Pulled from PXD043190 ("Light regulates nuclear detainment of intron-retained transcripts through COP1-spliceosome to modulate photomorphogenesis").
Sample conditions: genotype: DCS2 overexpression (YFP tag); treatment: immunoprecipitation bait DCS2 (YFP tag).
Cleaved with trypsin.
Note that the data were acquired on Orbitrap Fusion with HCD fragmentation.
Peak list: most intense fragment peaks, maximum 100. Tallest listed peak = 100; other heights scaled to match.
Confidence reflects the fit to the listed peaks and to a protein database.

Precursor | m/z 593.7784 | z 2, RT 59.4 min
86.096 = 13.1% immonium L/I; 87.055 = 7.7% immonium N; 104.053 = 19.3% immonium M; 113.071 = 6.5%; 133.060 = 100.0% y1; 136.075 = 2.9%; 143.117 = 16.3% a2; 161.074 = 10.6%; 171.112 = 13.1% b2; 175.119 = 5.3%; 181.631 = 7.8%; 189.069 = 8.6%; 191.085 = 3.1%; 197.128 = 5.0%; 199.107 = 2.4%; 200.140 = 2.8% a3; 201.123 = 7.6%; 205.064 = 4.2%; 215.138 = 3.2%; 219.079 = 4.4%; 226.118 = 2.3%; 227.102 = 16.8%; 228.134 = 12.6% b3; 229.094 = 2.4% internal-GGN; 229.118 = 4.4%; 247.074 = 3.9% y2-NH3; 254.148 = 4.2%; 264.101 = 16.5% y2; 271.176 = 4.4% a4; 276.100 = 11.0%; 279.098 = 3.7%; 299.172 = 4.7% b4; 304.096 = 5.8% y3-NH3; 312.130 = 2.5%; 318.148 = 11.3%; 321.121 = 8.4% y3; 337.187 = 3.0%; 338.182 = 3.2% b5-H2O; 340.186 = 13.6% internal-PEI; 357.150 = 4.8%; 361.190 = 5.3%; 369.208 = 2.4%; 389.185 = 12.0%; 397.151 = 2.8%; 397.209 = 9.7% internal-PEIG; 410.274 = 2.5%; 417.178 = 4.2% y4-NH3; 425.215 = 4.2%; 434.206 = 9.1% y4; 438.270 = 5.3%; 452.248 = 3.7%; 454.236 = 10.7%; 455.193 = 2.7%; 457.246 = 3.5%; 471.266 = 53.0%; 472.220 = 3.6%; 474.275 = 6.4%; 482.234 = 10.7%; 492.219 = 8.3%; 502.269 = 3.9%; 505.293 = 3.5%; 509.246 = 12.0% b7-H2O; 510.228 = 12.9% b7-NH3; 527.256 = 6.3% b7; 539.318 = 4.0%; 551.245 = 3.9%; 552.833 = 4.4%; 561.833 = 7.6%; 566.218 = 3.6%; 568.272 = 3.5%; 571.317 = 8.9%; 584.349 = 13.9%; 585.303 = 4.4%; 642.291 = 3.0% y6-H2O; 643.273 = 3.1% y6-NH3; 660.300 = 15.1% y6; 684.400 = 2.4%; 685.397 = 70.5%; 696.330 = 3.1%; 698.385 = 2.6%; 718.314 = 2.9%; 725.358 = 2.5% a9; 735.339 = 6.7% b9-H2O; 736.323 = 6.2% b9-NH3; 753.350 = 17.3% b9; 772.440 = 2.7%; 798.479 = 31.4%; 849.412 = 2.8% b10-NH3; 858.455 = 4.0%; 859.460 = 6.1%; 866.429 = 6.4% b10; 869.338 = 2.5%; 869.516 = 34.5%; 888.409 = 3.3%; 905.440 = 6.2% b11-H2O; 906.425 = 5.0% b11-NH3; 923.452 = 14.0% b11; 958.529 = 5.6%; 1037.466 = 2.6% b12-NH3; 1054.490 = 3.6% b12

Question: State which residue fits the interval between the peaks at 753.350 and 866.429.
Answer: A gap of 113.079 fits leucine or isoleucine (L/I), residue mass 113.084.

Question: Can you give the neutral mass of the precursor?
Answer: Using (m/z − 1.00728) × 2, the mass is 1185.542 Da.

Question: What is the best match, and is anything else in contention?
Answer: GLGAGGNPEIGMN (99%)

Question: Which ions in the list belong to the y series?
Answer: y1, y2, y3, y4 and y6.